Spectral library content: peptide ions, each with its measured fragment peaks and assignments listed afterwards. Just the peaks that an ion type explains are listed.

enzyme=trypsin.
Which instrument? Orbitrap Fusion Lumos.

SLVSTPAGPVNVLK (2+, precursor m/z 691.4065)
129.10 : 3 y1-H2O
147.11 : 4 y1
169.10 : 4 internal PA
173.13 : 43 a2
183.11 : 3 b2-H2O
187.11 : 4 internal VS
201.12 : 48 b2
226.12 : 2 internal PAG
252.13 : 4 internal TPA-H2O
260.20 : 4 y2
270.14 : 5 internal TPA
282.18 : 2 b3-H2O
300.19 : 13 b3
369.21 : 6 b4-H2O
387.22 : 2 b4
410.24 : 2 internal PVNV
422.24 : 5 internal PAGPV
470.26 : 4 b5-H2O
473.31 : 6 y4
536.28 : 5 internal PAGPVN
669.43 : 6 y6
726.45 : 18 y7
797.49 : 9 y8
894.54 : 100 y9
977.58 : 6 y10-H2O
995.59 : 13 y10
1082.62 : 25 y11
Probability correct: 99%

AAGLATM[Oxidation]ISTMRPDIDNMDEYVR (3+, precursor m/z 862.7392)
115.09 : 9 a2
136.08 : 3 imm Y
143.08 : 14 b2
143.12 : 10 internal GL-CO
157.13 : 3 internal LA-CO
171.11 : 5 internal GL
175.12 : 13 y1
185.13 : 3 internal LA
200.10 : 34 b3
242.15 : 8 internal AGL
249.09 : 5 internal TM[Oxidation]
285.19 : 24 a4
313.19 : 13 b4
437.25 : 7 y3
566.29 : 32 y4
827.37 : 3 y13²⁺
926.40 : 31 y7
1041.43 : 7 y8
1154.52 : 21 y9
1222.55 : 5 y21²⁺
1366.59 : 19 y11
1522.69 : 10 y12
1754.77 : 18 y14
1841.81 : 79 y15
1954.89 : 64 y16
2037.93 : 45 y17-CH4SO
2101.92 : 17 y17
2138.98 : 93 y18-CH4SO
2202.98 : 29 y18
2210.02 : 100 y19-CH4SO
2257.00 : 10 y19-NH3
2274.01 : 32 y19
2323.09 : 4 y20-CH4SO
2380.14 : 19 y21-CH4SO
Probability correct: 99%

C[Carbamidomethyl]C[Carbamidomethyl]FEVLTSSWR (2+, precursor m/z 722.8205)
120.08 : 11 imm F
133.04 : 18 a1
158.09 : 2 y1-NH3
159.09 : 2 imm W
175.12 : 12 y1
249.12 : 2 internal FE-CO
274.12 : 2 internal SW
277.12 : 10 internal FE
280.11 : 7 internal C[Carbamidomethyl]F-CO
293.07 : 12 a2
303.06 : 3 b2-H2O
308.11 : 5 internal C[Carbamidomethyl]F
321.07 : 60 b2
344.17 : 6 y2-NH3
361.20 : 5 y2
376.19 : 7 internal FEV
431.20 : 3 y3-NH3
437.15 : 10 internal C[Carbamidomethyl]FE
440.14 : 4 a3
448.23 : 9 y3
468.14 : 27 b3
518.23 : 3 y4-NH3
535.26 : 22 y4
569.18 : 4 a4
579.17 : 3 b4-H2O
597.18 : 21 b4
618.30 : 2 y5-H2O
619.28 : 4 y5-NH3
636.31 : 52 y5
668.25 : 2 a5
696.24 : 2 b5
713.82 : 3 parent-H2O²⁺
714.31 : 3 parent-NH3²⁺
731.38 : 8 y6-H2O
749.39 : 91 y6
830.45 : 2 y7-H2O
848.46 : 72 y7
959.49 : 12 y8-H2O
977.50 : 73 y8
1106.56 : 7 y9-H2O
1124.57 : 100 y9
1284.60 : 9 y10
Probability correct: 99%

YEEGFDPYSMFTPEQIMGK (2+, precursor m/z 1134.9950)
120.08 : 22 imm F
129.10 : 6 y1-H2O
136.08 : 44 imm Y
147.11 : 5 y1
186.12 : 4 y2-H2O
187.07 : 4 internal EG
199.11 : 4 internal TP
204.13 : 15 y2
227.10 : 6 internal PE
233.13 : 14 internal PY-CO
259.09 : 4 internal EE
261.12 : 15 internal PY
265.12 : 38 a2
293.11 : 39 b2
320.12 : 6 internal GFD
330.14 : 8 internal PYS-H2O
334.14 : 4 internal EGF
335.17 : 24 y3
348.15 : 16 internal PYS
355.16 : 42 internal PEQ
422.16 : 8 b3
448.26 : 14 y4
449.16 : 18 internal EGFD
456.21 : 8 internal TPEQ
468.24 : 24 internal PEQI
479.19 : 9 b4
559.29 : 6 y5-NH3
576.32 : 8 y5
723.26 : 7 b6-H2O
727.31 : 5 internal PYSMFT
741.28 : 5 b6
785.38 : 5 y7-NH3
802.41 : 100 y7
903.46 : 25 y8
1050.53 : 20 y9
1181.56 : 11 y10
1268.59 : 22 y11
1528.72 : 9 y13
Probability correct: 99%

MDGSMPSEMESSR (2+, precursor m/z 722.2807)
104.05 : 9 imm M
175.12 : 2 y1
185.09 : 1 internal PS
219.08 : 3 a2
242.08 : 3 internal DGS-H2O
247.07 : 8 b2
260.09 : 5 internal DGS
304.10 : 5 b3
314.13 : 2 internal PSE
349.18 : 4 y3
363.13 : 2 a4
373.12 : 13 b4-H2O
391.13 : 7 b4
478.22 : 2 y4
504.16 : 1 b5-H2O
574.22 : 1 internal PSEME
609.27 : 7 y5
738.31 : 4 y6
825.34 : 9 y7
904.38 : 4 y8-H2O
905.37 : 4 y8-NH3
922.39 : 100 y8
1053.43 : 10 y9
1140.46 : 2 y10
1197.48 : 8 y11
1312.51 : 4 y12
Probability correct: 99%